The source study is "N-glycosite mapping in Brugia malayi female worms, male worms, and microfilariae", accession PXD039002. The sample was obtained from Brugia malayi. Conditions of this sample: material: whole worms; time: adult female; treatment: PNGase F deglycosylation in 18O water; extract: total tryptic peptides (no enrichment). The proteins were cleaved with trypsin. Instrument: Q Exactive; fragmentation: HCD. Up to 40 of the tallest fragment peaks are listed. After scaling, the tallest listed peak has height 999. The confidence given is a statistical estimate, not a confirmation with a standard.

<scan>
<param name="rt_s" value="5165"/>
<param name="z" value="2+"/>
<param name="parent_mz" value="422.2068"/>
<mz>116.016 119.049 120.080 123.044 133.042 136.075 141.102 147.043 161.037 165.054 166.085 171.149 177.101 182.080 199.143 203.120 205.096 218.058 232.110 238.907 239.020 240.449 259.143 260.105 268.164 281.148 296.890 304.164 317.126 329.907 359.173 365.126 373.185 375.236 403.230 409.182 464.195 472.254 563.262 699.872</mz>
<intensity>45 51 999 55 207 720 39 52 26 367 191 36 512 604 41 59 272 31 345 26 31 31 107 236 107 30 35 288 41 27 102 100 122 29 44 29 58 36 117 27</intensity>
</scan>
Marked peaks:
120.080,immonium F
133.042,immonium C(cam)
136.075,immonium Y
171.149,VV-CO internal
177.101,a2
182.080,y1
199.143,VV internal
205.096,b2
232.110,VC[+57.0215]-CO internal
260.105,VC[+57.0215] internal
281.148,y2
304.164,b3
359.173,VVC[+57.0215] internal
375.236,a4
403.230,b4
563.262,b5
Proposed peptide: GFVVC[+57.0215]VY
Chance of being right: 0.95
PTMs: carbamidomethylation on C5 | Theoretical neutral mass: 842.3997 Da | Intensity explained: 73% | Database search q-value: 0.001 | Source protein: 6-phosphogluconate dehydrogenase, decarboxylating (Bm13964, A0A1I9G2L1) | Neutral mass: 842.399 Da | Cleavage: one end was not made by the enzyme | Order not fixed by the main ion series: G1-F2